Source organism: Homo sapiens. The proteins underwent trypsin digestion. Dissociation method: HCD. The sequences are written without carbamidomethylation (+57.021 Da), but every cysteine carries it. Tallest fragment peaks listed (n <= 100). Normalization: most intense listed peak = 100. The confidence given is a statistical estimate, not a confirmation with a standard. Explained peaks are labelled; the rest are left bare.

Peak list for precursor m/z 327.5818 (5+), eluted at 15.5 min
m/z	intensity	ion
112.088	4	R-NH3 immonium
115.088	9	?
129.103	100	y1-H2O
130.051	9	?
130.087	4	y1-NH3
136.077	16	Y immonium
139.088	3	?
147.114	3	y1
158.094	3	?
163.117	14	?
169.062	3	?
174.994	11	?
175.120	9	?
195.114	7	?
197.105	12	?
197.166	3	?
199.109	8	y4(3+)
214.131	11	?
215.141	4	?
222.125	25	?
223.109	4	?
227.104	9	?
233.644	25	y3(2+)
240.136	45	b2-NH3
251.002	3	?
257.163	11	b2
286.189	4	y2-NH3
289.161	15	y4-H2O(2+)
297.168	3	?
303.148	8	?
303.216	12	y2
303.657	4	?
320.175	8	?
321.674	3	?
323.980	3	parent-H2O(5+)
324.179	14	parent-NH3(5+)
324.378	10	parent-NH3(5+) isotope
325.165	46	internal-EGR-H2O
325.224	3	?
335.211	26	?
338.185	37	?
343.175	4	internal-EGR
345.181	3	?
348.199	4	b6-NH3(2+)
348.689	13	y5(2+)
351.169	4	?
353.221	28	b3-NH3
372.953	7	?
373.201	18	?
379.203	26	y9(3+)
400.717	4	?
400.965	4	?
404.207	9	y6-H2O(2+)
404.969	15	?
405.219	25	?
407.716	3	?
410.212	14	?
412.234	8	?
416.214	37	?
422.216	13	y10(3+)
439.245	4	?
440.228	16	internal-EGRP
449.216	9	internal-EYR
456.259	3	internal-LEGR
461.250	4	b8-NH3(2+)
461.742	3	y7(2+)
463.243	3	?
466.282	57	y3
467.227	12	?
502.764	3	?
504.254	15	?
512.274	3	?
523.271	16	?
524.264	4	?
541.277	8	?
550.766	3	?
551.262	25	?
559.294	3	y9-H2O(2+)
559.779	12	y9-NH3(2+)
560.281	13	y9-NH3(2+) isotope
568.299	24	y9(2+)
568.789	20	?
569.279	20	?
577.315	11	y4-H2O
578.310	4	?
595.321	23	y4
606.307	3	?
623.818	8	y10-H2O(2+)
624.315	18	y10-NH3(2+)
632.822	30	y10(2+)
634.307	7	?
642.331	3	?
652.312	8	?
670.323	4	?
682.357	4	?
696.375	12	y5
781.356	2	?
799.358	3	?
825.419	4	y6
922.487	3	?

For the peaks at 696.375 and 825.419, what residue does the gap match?
Peak-to-peak difference 129.044; matches glutamate (E), residue mass 129.043.

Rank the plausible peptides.
1) QKLEGRPETEYRK, almost certain, 99%

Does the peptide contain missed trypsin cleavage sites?
The enzyme failed to cut after K2 and R12, giving a count of 2.